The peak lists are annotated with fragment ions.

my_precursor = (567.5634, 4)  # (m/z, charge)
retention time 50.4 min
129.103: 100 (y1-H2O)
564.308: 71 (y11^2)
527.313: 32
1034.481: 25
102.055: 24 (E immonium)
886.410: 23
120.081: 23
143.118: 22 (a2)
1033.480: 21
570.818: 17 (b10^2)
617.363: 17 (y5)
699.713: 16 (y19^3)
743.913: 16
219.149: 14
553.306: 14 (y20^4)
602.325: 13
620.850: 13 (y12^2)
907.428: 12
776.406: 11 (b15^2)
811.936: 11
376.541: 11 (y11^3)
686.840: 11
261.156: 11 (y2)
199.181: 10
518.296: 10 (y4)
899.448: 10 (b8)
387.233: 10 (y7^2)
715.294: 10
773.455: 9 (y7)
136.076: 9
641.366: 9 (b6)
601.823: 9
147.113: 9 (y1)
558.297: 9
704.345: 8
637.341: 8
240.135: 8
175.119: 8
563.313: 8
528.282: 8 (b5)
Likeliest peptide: GLKDNIEEKLPAGEGVVKENK, 99%
Modifications: none | Calculated monoisotopic mass: 2266.2169 Da | Precursor error: +3.4 ppm | Share of listed intensity explained: 58% | Backbone bonds with an ion: 13 of 20 | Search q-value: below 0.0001

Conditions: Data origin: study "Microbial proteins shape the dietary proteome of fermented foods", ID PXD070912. Recorded for this sample: material: tempeh; extract: SDS lysate, S-Trap tryptic peptides. Proteolysis: trypsin. Fragmentation by HCD; spectra measured on Orbitrap Exploris 480.